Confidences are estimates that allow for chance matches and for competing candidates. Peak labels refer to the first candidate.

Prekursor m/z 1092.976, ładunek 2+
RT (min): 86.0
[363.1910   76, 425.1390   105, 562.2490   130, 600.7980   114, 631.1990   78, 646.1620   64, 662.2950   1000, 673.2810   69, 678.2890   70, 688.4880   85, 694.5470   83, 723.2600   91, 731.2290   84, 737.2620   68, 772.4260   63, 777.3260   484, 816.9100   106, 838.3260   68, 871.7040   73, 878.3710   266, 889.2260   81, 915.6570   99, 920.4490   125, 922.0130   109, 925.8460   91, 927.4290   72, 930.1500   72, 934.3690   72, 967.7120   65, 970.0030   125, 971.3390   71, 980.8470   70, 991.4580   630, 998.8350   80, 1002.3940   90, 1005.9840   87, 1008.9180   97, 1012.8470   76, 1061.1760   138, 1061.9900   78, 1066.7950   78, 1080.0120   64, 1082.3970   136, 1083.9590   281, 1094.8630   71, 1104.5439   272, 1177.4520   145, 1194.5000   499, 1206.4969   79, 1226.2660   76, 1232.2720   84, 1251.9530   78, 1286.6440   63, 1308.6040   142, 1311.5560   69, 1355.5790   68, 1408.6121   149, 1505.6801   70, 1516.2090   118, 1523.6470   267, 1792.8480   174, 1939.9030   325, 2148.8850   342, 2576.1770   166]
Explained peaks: 662.30 [y6] | 991.46 [y9] | 1194.50 [b10] | 777.33 [y7] | 1083.96 [precursor-H2O^2+] | 1104.54 [y10] | 1523.65 [b13] | 878.37 [y8] | 1408.61 [b12] | 1177.45 [b10-NH3] | 562.25 [b5] | 363.19 [y3] | 934.37 [b8-H2O] | 673.28 [b6-H2O] | 838.33 [b7]
Ranked matches:
  GLFDEEM[Oxidation]NEILTDPSDDTK: 90%
Modifications: oxidation on M7
Formula: C91H141N21O39S
Monoisotopic mass: 2183.9416 Da
Intensity explained: 47%
Bonds covered: 8 of 18
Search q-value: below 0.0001
Protein: Plectin (PLEC, Q15149)
Position in protein: 4207-4225
Protein's organism: Homo sapiens
Neutral mass: 2183.937 Da
Residues whose order the peaks leave open: G1-E5, E6-M7, N8-E9, P14-D16, D17-K19

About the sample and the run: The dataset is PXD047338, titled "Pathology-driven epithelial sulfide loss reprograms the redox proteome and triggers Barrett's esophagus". The sample analysed here came from Homo sapiens. Recorded for this sample: material: esophageal biopsy. Digest: trypsin. Instrument | timsTOF Pro 2.